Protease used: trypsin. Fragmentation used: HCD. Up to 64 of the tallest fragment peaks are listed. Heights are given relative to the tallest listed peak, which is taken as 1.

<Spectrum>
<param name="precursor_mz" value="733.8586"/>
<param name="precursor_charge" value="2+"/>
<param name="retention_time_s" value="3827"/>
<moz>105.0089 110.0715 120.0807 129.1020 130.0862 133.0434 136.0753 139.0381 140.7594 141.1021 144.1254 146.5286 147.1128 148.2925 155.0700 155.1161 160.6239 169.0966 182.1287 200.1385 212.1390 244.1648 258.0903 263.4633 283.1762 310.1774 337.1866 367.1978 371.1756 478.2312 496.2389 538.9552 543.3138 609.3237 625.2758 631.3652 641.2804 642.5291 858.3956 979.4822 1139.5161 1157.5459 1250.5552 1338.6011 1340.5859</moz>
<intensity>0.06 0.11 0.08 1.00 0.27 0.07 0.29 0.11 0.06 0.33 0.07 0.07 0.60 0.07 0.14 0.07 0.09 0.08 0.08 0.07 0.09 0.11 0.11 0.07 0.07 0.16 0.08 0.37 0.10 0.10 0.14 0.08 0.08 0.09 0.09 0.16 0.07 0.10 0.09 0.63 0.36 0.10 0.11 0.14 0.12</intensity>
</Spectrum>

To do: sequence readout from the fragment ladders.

In neutral form, the 2+ precursor at m/z 733.8586 has a mass of 1465.703 Da.

From a start of water plus a proton (19.018), the y ions read from the C-terminal end:
y1 147.1128: +128.0950 = K
y2 310.1774: +163.0646 = Y
y3 367.1978: +57.0204 = G
y4 496.2389: +129.0411 = E
y5 609.3237: +113.0848 = L/I
y 979.4822: +370.1585 = unidentified residues
y 1139.5161: +160.0339 = C(+57.02)
y 1338.6011: +199.0850 = a gap consistent with A + Q
Subtracting the last y ion from MH+: 128.11 = K

The b ions, taken from the N-terminus, build up from a proton (1.007):
b2 200.1385: +199.1312 = a gap consistent with A + K
b 858.3956: +658.2571 = unidentified residues
b 1157.5459: +299.1503 = a gap consistent with L/I + W
MH+ - H2O - last b ion: 291.15 = a gap consistent with K + Y

Between the cleavages of b 200.1385 and y 1338.6011, by the precursor mass: 71.02 = A
Between the cleavages of b 200.1385 and y 1139.5161, by the precursor mass: 128.06 = Q

So far the sequence reads KAQC[+57.0215]<370.1585>LEGYK, with masses in place of the unread parts. Read L as L or I.

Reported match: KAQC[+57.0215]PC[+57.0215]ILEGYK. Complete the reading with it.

370.1585 Da is PC[+57.0215]I, whose residues add up to 370.167.
Whole peptide: calculated 1465.706 Da, measured 1465.703.

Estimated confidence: secure, 99%
Interpreted peaks:
147.1128: y1
310.1774: y2
367.1978: y3
496.2389: y4
609.3237: y5
979.4822: y8
1139.5161: y9
1338.6011: y11
200.1385: b2
858.3956: b7
1157.5459: b10
129.1020: y1-H2O
130.0862: y1-NH3
478.2312: y4-H2O
1250.5552: y10-NH3
182.1287: b2-H2O
258.0903: internal-C[+57.0215]P
371.1756: internal-PC[+57.0215]I
133.0434: C(cam) immonium
136.0753: Y immonium